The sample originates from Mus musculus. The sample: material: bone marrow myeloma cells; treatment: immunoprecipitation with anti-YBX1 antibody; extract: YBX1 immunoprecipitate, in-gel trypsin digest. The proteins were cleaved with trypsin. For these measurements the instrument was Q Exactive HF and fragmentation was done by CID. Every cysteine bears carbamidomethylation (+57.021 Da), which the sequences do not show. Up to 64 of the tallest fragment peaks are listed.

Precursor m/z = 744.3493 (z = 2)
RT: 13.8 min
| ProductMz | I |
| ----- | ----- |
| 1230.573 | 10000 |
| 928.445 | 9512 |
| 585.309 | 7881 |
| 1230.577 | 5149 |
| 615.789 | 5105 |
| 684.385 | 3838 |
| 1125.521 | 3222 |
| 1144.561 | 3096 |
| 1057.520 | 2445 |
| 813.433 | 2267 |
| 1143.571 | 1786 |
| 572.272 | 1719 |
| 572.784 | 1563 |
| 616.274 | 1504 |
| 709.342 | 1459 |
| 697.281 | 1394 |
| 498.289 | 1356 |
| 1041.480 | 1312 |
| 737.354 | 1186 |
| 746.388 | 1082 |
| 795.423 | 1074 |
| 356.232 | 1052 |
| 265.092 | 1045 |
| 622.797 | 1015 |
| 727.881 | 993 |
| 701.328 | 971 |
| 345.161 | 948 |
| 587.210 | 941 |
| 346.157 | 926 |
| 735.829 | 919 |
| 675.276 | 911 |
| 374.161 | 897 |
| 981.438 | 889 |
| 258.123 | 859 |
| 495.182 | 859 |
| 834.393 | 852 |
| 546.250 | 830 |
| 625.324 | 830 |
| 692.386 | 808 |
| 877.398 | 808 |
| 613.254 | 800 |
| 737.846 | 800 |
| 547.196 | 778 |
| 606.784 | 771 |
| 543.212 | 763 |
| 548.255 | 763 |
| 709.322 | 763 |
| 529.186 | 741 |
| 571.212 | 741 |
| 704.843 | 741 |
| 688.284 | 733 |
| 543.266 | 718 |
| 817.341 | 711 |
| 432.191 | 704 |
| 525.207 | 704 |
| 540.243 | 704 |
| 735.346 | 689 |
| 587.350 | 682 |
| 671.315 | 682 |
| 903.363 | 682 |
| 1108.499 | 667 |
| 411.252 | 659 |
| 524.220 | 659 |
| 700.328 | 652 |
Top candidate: AWSSQDEVSSHVR
Conf.: firm
Modified residues: none
Monoisotopic mass: 1486.6801 Da
Matched intensity: 51%
Backbone bonds with an ion: 8 of 12
Protein's organism: Mus musculus
Neutral mass: 1486.684 Da
Order not fixed by the main ion series: A1-W2, H11-R13
Identified fragments:
- y3 +HVR, 411.25
- y5 +SS, 585.31
- y6 +V, 684.39
- y7 +E, 813.43
- y8 +D, 928.45
- y10(2+) +SQ, 572.27
- y11 +S, 1230.57
- y11(2+), 615.79
- b2 +AW, 258.12
- b3 +S, 345.16
- b4 +S, 432.19
- b6 +QD, 675.28
- y7-18, 795.42
- y10-18, 1125.52
- y11-18(2+), 606.78
- y12-17(2+), 700.33
- b5-17, 543.21
- prec-18(2+), 735.35
- prec-17(2+), 735.83